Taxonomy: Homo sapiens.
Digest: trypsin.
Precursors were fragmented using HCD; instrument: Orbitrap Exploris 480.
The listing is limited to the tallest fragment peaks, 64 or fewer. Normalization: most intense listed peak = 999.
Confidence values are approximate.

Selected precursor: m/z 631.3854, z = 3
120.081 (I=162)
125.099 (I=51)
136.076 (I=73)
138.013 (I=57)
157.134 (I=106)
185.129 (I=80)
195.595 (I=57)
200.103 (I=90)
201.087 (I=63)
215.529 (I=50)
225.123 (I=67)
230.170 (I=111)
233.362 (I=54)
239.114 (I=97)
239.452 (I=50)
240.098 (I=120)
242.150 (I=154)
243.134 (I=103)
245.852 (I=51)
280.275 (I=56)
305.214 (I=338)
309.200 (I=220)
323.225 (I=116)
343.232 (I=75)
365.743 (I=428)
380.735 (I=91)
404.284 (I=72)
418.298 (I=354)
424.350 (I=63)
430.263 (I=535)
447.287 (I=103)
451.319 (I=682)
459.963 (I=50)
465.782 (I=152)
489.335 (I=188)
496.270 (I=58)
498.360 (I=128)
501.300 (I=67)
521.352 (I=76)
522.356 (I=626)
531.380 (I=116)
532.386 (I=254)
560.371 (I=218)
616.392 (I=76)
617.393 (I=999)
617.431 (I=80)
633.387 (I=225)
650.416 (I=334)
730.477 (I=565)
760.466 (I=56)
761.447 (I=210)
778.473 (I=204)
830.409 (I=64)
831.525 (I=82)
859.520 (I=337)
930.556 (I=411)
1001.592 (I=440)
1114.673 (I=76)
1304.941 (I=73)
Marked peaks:
451.319	y1
522.356	y2
650.416	y3
778.473	y4
418.298	b1
489.335	b2
617.393	b3
730.477	b4
859.520	b5
930.556	b6
1001.592	b7
1114.673	b8
633.387	y3-NH3
760.466	y4-H2O
761.447	y4-NH3
831.525	a5
157.134	internal AL-CO
185.129	internal AL
200.103	internal AQ
201.087	internal EA
225.123	internal LE-H2O
242.150	internal QL
243.134	internal LE
305.214	intact tag
First choice: [+304.2071]-LAQLEAALQQAK[+304.2071] (confidence 99%)
PTMs: a TMTpro tag on the N-terminus and a TMTpro tag on K12
Calculated mass: 1891.1388 Da
Share of listed intensity explained: 62%
Bonds covered: 11 of 11
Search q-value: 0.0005
Residues the ladder does not order: none